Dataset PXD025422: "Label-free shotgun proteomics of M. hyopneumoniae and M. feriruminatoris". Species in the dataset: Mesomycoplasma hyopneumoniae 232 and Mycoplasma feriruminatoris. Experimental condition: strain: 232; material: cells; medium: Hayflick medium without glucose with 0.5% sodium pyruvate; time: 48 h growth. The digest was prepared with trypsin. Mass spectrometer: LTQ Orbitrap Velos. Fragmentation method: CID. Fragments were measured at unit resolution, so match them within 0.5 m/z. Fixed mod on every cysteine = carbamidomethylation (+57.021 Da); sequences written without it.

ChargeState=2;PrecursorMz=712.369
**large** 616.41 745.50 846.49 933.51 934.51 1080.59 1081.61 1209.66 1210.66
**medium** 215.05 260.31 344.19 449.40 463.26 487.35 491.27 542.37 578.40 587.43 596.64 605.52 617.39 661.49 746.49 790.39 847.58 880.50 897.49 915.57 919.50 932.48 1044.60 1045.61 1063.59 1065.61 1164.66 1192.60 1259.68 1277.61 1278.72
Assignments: y2 = 260.31, y4 = 487.35, y5 = 616.41, y6 = 745.50, y7 = 846.49, y8 = 933.51, y9 = 1080.59, y10 = 1209.66, y10++ = 605.52, b2 = 215.05, b3 = 344.19, b4 = 491.27, b5 = 578.40, b9 = 1065.61, b10 = 1164.66, b11 = 1277.61, y8-H2O = 915.57, y9-NH3 = 1063.59, y10-NH3 = 1192.60, b7-H2O = 790.39, b8-H2O = 919.50, b11-H2O = 1259.68, a4 = 463.26, y5 iso1 = 617.39, y6 iso1 = 746.49, y7 iso1 = 847.58, y8 iso1 = 934.51, y9 iso1 = 1081.61, y10 iso1 = 1210.66, b11 iso1 = 1278.72
Interpretation: TLEFSTEEQVIK
ID confidence: 99%
Modifications: none; Theoretical neutral mass: 1422.7242 Da; Bonds covered: 10 of 11; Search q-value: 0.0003; Species: Mesomycoplasma hyopneumoniae; Residues whose order the peaks leave open: T1-L2